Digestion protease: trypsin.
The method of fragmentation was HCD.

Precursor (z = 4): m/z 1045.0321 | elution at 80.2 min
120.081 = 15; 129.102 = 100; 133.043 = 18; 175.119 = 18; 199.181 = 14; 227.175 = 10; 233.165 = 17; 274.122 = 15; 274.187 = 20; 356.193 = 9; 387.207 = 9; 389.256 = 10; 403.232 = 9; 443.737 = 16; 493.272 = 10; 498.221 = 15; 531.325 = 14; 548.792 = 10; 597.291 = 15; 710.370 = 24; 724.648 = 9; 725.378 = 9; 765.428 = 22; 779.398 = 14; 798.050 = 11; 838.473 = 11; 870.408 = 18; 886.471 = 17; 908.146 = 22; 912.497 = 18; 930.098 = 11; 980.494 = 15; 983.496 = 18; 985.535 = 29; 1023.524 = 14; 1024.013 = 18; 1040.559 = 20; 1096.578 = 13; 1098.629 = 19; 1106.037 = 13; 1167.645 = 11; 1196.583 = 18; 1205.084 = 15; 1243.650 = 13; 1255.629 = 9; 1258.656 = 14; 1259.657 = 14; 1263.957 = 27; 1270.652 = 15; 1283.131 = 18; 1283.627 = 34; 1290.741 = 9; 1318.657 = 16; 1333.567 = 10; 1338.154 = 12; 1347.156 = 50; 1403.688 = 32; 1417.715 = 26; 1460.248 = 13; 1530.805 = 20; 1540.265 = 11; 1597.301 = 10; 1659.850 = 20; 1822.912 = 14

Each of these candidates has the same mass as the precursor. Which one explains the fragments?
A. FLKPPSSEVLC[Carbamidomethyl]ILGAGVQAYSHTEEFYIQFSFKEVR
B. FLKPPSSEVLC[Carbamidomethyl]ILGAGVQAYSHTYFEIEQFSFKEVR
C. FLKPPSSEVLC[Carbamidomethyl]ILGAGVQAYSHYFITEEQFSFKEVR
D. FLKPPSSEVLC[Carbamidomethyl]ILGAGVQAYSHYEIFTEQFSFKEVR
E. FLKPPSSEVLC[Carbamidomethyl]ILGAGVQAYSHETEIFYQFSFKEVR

It's D: FLKPPSSEVLC[Carbamidomethyl]ILGAGVQAYSHYEIFTEQFSFKEVR. b and y ions that find a matching peak: 24 for A, 24 for B, 26 for C, 29 for D and 24 for E.

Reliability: 99%
Interpreted peaks:
ion	m/z
y23++	1347.156
y21++ 13C	1283.627
y24++	1403.688
b9	985.535
y11	1417.715
y6	765.428
y2	274.187
y8	1040.559
y13	1659.850
y12	1530.805
b10	1098.629
y1	175.119
y19-NH3++	1196.583
y7	912.497
y16++	1024.013
immonium C(cam)	133.043
y21++	1283.131
b8	886.471
a2	233.165
b8++	443.737
y22++	1318.657
PPSSE internal	498.221
y10	1270.652
LC[Carbamidomethyl] internal	274.122
y15++	980.494
y19++	1205.084
PPSSEV internal	597.291
immonium F	120.081
IL-CO internal	199.181
y8-NH3	1023.524
y14	1822.912
b23++	1259.657
y4	531.325
b11	1258.656
y25++	1460.248
y23-H2O++	1338.154
y26++	1540.265
b9++	493.272
b3	389.256
IL internal	227.175
y3	403.232
LC[Carbamidomethyl]I internal	387.207
AGVQ internal	356.193